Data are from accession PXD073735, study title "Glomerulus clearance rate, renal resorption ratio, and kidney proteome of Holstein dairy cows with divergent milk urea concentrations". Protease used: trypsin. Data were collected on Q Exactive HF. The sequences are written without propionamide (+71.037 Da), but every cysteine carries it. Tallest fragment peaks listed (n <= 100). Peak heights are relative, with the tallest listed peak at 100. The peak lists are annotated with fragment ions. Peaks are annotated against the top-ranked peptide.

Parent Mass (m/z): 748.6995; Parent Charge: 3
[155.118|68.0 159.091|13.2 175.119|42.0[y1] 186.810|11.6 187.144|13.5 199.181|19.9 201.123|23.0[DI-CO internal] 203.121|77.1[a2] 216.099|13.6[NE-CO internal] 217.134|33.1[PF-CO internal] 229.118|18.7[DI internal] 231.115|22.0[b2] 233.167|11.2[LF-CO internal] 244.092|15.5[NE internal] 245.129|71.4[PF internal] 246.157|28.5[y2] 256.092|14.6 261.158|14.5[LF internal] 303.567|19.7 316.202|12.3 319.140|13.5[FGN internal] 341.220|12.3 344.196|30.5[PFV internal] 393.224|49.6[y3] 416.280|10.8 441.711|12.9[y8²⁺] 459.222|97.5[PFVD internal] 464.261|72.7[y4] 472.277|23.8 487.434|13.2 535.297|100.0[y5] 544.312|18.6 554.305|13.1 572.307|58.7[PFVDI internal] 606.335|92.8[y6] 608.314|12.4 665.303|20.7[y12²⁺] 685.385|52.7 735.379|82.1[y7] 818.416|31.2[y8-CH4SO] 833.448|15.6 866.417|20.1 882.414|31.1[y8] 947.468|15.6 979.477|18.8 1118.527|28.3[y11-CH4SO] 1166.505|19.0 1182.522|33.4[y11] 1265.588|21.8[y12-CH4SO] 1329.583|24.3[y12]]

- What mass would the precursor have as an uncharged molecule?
  2243.077 Da, the result of (m/z minus 1.00728) times 3.

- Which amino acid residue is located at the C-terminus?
  Residue: arginine (R).

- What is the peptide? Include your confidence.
  VMPFVDILFGNEM[+15.9949]EAAAFAR (prob. 99%)